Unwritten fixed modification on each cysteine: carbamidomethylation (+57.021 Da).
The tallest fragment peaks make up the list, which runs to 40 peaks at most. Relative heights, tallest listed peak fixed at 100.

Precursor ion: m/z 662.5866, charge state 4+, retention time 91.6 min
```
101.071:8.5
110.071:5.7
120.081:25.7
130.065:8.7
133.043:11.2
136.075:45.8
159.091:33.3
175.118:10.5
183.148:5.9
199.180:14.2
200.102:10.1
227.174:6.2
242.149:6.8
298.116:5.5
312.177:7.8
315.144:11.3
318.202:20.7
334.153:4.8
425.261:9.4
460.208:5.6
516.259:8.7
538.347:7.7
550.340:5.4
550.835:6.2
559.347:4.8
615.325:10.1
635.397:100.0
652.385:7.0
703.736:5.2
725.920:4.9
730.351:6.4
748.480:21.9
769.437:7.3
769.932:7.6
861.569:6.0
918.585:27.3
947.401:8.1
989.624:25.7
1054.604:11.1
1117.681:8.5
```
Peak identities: {"y1 +R": 175.118, "y2 +H": 312.177, "y3 +L": 425.261, "y4 +L": 538.347, "y5 +P": 635.397, "y5^2": 318.202, "y6 +L": 748.480, "y7 +L": 861.569, "y8 +G": 918.585, "y9 +A": 989.624, "y10 +Q": 1117.681, "y10^2": 559.347, "y11^2 +W": 652.385, "y12^2 +F": 725.920, "y13^2 +S": 769.437, "b4": 516.259, "b5 +V": 615.325, "b6 +D": 730.351, "b8 +GC": 947.401, "y10-NH3^2": 550.835, "a1": 133.043, "int LL-CO": 199.180, "int QA": 200.102, "int LL": 227.174, "int AGL": 242.149, "int WQ": 315.144, "int FW": 334.153, "imm(Q)": 101.071, "imm(H)": 110.071, "imm(F)": 120.081, "imm(Y)": 136.075, "imm(W)": 159.091, "y13^2+i": 769.932}
Sequence: CNKLVDGCYSFWQAGLLPLLHR
Match probability: 0.99
Also possible: nothing close
Matched intensity: 91%
Backbone bonds with an ion: 17 of 21
From protein: Protein farnesyltransferase subunit beta (FNTB, P49356)
Protein positions: 292-313
Species: Homo sapiens
Precursor neutral mass: 2646.317 Da

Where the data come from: The sample was taken from Homo sapiens. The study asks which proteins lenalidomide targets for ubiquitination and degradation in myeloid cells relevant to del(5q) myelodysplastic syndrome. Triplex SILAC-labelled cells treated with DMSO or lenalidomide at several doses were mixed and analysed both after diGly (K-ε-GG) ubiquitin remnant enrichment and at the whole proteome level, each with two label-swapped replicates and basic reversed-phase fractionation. Conditions of this sample: extract: whole proteome; method: triplex SILAC (light/medium/heavy), basic reversed-phase fractionation, Q Exactive; silac mix: light lenalidomide 1 uM, medium lenalidomide 10 uM, heavy DMSO; fraction: 12. Digested with trypsin. Method used for fragmentation: HCD.